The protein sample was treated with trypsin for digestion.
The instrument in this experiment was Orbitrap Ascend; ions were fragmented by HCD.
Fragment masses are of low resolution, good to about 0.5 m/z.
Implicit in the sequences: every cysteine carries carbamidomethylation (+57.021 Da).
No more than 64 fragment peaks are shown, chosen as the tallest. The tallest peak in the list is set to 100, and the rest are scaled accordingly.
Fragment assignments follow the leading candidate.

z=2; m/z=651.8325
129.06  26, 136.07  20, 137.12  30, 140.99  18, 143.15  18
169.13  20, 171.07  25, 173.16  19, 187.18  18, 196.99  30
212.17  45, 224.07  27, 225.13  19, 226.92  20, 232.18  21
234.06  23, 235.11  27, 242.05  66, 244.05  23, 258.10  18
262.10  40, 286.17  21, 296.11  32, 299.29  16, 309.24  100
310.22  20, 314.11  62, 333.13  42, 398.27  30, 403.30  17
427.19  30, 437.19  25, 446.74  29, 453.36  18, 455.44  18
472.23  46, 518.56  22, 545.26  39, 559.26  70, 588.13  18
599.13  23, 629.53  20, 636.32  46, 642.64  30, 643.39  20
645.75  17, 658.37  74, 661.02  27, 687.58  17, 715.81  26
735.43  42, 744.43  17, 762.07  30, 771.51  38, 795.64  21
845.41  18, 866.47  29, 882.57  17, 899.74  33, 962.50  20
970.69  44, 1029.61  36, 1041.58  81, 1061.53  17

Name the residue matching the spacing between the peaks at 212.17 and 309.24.
A residue mass of 97.05, that of proline (P), matches the observed gap of 97.07.

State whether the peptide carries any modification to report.
Yes - a heavy SILAC label on K12.

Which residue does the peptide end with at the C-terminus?
Lysine, symbol K.

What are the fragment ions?
212.17,y2 +GK(+8)
309.24,y3 +P
472.23,y4 +Y
559.26,y5 +S
658.37,y6 +V
771.51,y7 +L
970.69,y9 +AQ
1041.58,y10 +A
262.10,b2 +TC
333.13,b3 +A
744.43,b7
137.12,y1-H2O
244.05,b2-H2O
234.06,a2
642.64,parent-H2O^2
136.07,Y immonium

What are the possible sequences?
TCAAQLVSYPGK(+8)
Reliability: 99%

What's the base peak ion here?
The peak at m/z 309.24 is assigned to y3, which represents the last 3 residues (PGK), charge 1+.

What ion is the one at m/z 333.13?
m/z 333.13 is labelled b3, which refers to the first 3 residues (TCA), charge 1+.

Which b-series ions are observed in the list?
b2, b3 and b7.

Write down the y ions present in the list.
y2, y3, y4, y5, y6, y7, y9 and y10.